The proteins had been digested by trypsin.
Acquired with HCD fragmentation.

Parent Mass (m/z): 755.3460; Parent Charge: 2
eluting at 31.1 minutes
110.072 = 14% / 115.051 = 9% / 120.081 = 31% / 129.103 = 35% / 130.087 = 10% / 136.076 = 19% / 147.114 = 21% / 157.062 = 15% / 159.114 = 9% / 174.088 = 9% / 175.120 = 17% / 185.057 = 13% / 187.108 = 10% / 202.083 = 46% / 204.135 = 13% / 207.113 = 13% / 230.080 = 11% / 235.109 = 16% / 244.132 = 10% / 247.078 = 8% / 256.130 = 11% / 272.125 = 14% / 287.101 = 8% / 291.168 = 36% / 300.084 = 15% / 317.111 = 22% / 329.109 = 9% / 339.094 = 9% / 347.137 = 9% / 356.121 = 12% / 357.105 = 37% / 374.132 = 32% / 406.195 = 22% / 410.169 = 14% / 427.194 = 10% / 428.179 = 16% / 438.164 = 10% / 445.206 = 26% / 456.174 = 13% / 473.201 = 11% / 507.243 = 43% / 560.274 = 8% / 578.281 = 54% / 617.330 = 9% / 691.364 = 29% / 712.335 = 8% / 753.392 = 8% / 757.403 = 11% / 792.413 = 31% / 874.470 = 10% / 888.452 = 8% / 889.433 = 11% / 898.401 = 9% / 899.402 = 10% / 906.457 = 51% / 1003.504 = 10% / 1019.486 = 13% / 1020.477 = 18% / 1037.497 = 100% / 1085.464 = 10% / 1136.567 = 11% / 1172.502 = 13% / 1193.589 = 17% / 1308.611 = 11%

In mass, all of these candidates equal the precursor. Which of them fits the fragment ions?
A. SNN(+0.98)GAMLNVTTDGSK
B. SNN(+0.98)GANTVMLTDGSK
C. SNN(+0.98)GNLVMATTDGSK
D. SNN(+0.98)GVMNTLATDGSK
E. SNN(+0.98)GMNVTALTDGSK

SNN(+0.98)GVMNTLATDGSK, option D. The matched b and y ions number 10 for A, 10 for B, 10 for C, 16 for D and 12 for E.

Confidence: confident, 98%
Fragment assignments: y1-H2O at 129.10; y1-NH3 at 130.09; y1 at 147.11; a2 at 174.09; b2-NH3 at 185.06; b2 at 202.08; internal NN(+0.98) at 230.08; internal N(+0.98)GV at 272.13; internal NN(+0.98)G at 287.10; y3 at 291.17; b3-NH3 at 300.08; b3 at 317.11; internal MNT at 347.14; b4-H2O at 356.12; b4-NH3 at 357.11; b4 at 374.13; y4 at 406.20; a5 at 445.21; b5-NH3 at 456.17; b5 at 473.20; y5 at 507.24; y6-H2O at 560.27; y6 at 578.28; y7 at 691.36; y8 at 792.41; y9-H2O at 888.45; y9-NH3 at 889.43; y9 at 906.46; y10-H2O at 1019.49; y10-NH3 at 1020.48; y10 at 1037.50; y11 at 1136.57; y12 at 1193.59; y13 at 1308.61